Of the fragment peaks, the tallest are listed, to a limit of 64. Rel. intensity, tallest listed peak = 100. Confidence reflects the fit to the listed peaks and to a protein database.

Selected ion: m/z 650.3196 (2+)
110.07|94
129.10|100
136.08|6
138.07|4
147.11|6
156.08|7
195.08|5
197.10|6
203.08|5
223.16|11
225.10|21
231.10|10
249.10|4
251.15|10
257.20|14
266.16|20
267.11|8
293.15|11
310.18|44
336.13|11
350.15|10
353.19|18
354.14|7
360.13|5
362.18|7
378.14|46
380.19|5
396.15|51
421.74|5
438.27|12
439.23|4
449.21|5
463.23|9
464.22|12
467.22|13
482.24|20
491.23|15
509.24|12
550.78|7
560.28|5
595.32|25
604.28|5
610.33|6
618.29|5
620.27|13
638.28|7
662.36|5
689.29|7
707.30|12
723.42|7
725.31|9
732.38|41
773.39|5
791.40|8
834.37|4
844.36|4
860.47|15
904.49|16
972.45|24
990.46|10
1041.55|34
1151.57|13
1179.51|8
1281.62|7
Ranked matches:
  EEHLESHKKY (confidence 0.99)
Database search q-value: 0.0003; Protein's organism: Homo sapiens; Residues whose order the peaks leave open: K9-Y10
Fragment ions:
110.07|94 imm(H)
129.10|100 ?
136.08|6 imm(Y)
138.07|4 ?
147.11|6 ?
156.08|7 ?
195.08|5 ?
197.10|6 internal-SH-CO
203.08|5 ?
223.16|11 internal-HL-CO
225.10|21 internal-SH
231.10|10 a(2)+
249.10|4 internal-EH-H2O
251.15|10 internal-HL
257.20|14 internal-KK
266.16|20 internal-HK
267.11|8 internal-EH
293.15|11 y(2)-NH3+
310.18|44 y(2)+
336.13|11 internal-ESH-H2O
350.15|10 ?
353.19|18 internal-SHK
354.14|7 internal-ESH
360.13|5 ?
362.18|7 internal-EHL-H2O
378.14|46 b(3)-H2O+
380.19|5 internal-EHL
396.15|51 b(3)+
421.74|5 ?
438.27|12 y(3)+
439.23|4 ?
449.21|5 ?
463.23|9 ?
464.22|12 ?
467.22|13 internal-HLES
482.24|20 internal-ESHK
491.23|15 b(4)-H2O+
509.24|12 b(4)+
550.78|7 b(9)-H2O++
560.28|5 ?
595.32|25 ?
604.28|5 ?
610.33|6 ?
618.29|5 ?
620.27|13 b(5)-H2O+
638.28|7 b(5)+
662.36|5 y(5)+
689.29|7 ?
707.30|12 b(6)-H2O+
723.42|7 ?
725.31|9 b(6)+
732.38|41 ?
773.39|5 y(6)-H2O+
791.40|8 y(6)+
834.37|4 ?
844.36|4 b(7)-H2O+
860.47|15 ?
904.49|16 y(7)+
972.45|24 b(8)-H2O+
990.46|10 b(8)+
1041.55|34 y(8)+
1151.57|13 ?
1179.51|8 ?
1281.62|7 ?

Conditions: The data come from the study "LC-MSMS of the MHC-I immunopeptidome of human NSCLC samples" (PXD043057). Source species: Homo sapiens. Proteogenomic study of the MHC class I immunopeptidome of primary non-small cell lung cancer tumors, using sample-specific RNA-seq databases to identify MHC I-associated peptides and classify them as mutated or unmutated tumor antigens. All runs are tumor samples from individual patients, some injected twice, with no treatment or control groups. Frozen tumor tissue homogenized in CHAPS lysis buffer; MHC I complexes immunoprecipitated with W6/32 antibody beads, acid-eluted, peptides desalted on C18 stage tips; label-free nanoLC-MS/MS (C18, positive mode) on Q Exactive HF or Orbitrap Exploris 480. Sample conditions: material: lung tumor tissue; clinical group: non-small cell lung carcinoma; extract: MHC class I immunoprecipitation (W6/32), eluted peptides. Measurement was carried out with no protease digestion.